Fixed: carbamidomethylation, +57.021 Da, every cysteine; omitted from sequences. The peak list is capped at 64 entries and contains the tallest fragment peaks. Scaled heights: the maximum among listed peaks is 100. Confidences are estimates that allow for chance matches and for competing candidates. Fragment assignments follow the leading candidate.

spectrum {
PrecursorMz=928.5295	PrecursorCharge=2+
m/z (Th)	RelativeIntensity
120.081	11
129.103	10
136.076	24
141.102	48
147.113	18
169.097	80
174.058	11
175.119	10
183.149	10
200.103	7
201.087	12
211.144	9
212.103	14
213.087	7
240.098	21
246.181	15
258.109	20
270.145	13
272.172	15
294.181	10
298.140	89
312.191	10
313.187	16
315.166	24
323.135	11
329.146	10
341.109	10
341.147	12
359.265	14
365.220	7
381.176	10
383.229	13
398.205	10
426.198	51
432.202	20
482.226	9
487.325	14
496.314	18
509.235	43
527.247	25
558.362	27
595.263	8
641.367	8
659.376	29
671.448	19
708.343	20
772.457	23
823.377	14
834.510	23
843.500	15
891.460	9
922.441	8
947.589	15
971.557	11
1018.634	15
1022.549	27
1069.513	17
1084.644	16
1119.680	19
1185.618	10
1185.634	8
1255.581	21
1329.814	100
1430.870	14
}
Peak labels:
129.103	y1-H2O
136.076	Y immonium
141.102	a2
147.113	y1
169.097	b2
183.149	int. PL-CO
200.103	int. AQ
201.087	int. AE
211.144	int. PL
240.098	int. EQ-H2O
246.181	y2
258.109	int. EQ
270.145	a3
294.181	int. TPL-H2O
298.140	b3
312.191	int. TPL
313.187	int. LAQ
329.146	int. AEQ
359.265	y3
383.229	int. PLTA
398.205	a4
426.198	b4
487.325	y4
496.314	int. PLTAL
509.235	b5-H2O
527.247	b5
558.362	y5
659.376	int. PLTALY
671.448	y6
834.510	y7
891.460	b9-H2O
947.589	y8
1018.634	y9
1022.549	b10
1119.680	y10
1185.618	b11
1329.814	y12
1430.870	y13
Candidates: {"PAEQTPLTALYLAQLVK": 0.99}
Molecular formula: C86H142N20O25 | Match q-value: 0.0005 | Measured neutral mass: 1855.044 Da

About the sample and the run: Species in the dataset: Spodoptera frugiperda and Trichoplusia ni. Cleaved with trypsin. Processing: isotope clusters collapsed and converted to charge 1; other peaks left as measured.